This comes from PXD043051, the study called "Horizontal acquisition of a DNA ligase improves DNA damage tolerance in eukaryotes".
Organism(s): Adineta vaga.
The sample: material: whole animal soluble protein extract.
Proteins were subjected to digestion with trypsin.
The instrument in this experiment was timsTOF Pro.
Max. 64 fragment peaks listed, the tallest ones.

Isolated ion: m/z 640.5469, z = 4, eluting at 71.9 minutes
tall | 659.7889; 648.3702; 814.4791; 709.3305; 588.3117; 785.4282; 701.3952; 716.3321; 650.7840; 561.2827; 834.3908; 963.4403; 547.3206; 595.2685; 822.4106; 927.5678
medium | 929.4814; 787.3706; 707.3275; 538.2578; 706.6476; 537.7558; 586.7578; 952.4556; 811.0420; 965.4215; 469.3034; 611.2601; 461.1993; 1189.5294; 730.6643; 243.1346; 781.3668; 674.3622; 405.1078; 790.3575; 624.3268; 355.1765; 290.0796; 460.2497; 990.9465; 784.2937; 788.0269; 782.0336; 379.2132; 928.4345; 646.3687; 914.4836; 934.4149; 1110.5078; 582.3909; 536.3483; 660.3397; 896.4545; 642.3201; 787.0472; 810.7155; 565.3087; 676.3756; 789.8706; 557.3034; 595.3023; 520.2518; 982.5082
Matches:
1) EAGLAHLC[+57.0215]EFIEDC[+57.0215]EHTSLATR (confidence 99%)
Molecular formula: C107H167N31O38S2; Precursor mass error: +2.2 ppm
Fragment annotation: 659.7889 -> y(11)++; 648.3702 -> y(6); 785.4282 -> y(7); 716.3321 -> y(12)++; 650.7840 -> y(11)-H2O++; 561.2827 -> b(6)-H2O; 834.3908 -> b(8)-H2O; 963.4403 -> b(9)-H2O; 547.3206 -> y(5); 595.2685 -> y(10)++; 707.3275 -> y(12)-H2O++; 538.2578 -> y(9)++ isotope; 706.6476 -> y(17)+++; 537.7558 -> y(9)++; 586.7578 -> y(10)-NH3++; 1189.5294 -> y(10); 243.1346 -> internal IE; 674.3622 -> b(7)-H2O; 405.1078 -> internal EDC[+57.0215]; 290.0796 -> internal C[+57.0215]E; 990.9465 -> y(16)++; 379.2132 -> internal GLAH; 914.4836 -> y(8); 934.4149 -> y(15)++; 1110.5078 -> b(10)-H2O; 896.4545 -> y(8)-H2O; 810.7155 -> y(21)+++; 789.8706 -> y(13)++